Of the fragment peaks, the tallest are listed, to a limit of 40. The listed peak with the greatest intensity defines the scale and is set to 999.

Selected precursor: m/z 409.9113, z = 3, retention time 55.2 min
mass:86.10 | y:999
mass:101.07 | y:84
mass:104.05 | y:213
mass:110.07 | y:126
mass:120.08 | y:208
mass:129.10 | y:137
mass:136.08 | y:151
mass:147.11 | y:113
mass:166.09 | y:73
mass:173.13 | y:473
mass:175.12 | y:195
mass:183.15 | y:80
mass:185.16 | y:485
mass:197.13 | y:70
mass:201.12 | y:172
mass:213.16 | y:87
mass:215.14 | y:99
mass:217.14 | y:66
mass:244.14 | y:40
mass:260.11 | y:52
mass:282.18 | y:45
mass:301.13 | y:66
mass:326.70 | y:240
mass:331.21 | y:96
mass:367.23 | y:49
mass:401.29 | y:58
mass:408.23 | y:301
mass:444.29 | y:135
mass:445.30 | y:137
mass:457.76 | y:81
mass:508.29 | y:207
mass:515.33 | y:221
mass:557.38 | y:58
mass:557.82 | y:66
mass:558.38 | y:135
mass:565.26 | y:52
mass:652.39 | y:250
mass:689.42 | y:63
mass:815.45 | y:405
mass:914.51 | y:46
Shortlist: {"LVTVYHNLIR": "high"}
PTMs: none; Molecular formula: C57H94N16O14; Precursor error: -1.2 ppm; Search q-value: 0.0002
Annotation: 175.12 y(1); 401.29 y(3); 515.33 y(4); 652.39 y(5); 326.70 y(5)^2; 815.45 y(6); 408.23 y(6)^2; 914.51 y(7); 457.76 y(7)^2; 508.29 y(8)^2; 557.82 y(9)^2; 213.16 b(2); 185.16 a(2); 173.13 int VT-CO; 201.12 int VT; 301.13 int YH; 86.10 immonium L/I; 110.07 immonium H; 136.08 immonium Y

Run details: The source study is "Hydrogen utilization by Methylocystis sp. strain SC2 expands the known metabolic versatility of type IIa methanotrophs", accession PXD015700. Taxonomy: Methylocystis hydrogenophila. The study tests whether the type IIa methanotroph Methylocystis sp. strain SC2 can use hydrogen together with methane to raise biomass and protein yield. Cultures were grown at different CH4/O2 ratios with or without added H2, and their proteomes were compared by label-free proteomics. Peptides were generated by digestion with trypsin. Mass spectrometer: Q Exactive.